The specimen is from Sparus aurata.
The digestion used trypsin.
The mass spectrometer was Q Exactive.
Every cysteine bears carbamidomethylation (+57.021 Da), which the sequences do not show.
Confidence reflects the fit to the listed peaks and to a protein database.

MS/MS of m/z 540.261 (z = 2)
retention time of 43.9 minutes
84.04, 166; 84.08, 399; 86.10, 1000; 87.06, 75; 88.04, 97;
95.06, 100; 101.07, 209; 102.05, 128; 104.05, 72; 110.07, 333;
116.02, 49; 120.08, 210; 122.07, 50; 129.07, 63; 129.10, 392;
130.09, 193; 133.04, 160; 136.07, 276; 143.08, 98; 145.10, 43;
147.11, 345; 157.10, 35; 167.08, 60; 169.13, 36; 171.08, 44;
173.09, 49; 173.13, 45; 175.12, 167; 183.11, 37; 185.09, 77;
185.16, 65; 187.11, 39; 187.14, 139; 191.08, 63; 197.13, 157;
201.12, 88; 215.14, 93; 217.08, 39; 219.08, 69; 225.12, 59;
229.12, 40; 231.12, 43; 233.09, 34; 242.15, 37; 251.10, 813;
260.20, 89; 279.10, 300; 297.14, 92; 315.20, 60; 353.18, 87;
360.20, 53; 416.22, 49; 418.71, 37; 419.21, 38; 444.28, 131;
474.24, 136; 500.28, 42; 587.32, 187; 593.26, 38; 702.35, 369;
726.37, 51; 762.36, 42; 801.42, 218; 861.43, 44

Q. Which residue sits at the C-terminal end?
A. R (arginine).

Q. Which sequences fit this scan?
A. DYVDINGQR
Probability correct: 0.99

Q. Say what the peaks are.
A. 84.04: Imm-Q-NH3, 86.10: Imm-L/I, 87.06: Imm-N, 88.04: a1, 101.07: Imm-Q, 136.07: Imm-Y, 175.12: y1, 201.12: internal DI-CO, 229.12: internal DI, 251.10: a2, 279.10: b2, 360.20: y3, 474.24: y4, 587.32: y5, 702.35: y6, 801.42: y7